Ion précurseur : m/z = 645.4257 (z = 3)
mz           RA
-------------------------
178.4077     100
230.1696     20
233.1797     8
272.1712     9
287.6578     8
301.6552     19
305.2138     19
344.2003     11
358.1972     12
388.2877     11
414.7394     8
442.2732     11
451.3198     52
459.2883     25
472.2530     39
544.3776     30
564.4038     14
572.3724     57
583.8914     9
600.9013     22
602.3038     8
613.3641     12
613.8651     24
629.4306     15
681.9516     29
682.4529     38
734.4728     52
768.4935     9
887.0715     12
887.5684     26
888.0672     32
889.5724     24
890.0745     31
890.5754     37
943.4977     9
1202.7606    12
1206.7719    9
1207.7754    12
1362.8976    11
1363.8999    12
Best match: [+304.2071]-PGIPVK[+304.2071]PSVK[+304.2071] (secure)
Calculated monoisotopic mass: 1933.2546 Da; Bond coverage: 5 of 9; Protein: Fibronectin type-III domain-containing protein 3A (FNDC3A, Q9Y2H6); Protein positions: 564-573; Species: Homo sapiens; Measured neutral mass: 1933.255 Da
Fragment assignments: 305.2138 = cleaved tag, 451.3198 = y(1), 459.2883 = b(2), 544.3776 = a(3), 572.3724 = b(3), 583.8914 = y(5)++, 600.9013 = b(6)++, 629.4306 = int(PVK[+304.2071]), 681.9516 = y(7)++, 682.4529 = y(7)++ isotope, 734.4728 = y(4), 768.4935 = b(5), 1362.8976 = y(7), 1363.8999 = y(7) isotope

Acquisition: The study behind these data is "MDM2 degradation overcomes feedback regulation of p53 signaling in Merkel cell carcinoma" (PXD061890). Source species: Homo sapiens. The protease used was trypsin. Acquisition details: instrument Orbitrap Fusion Lumos, fragmentation HCD.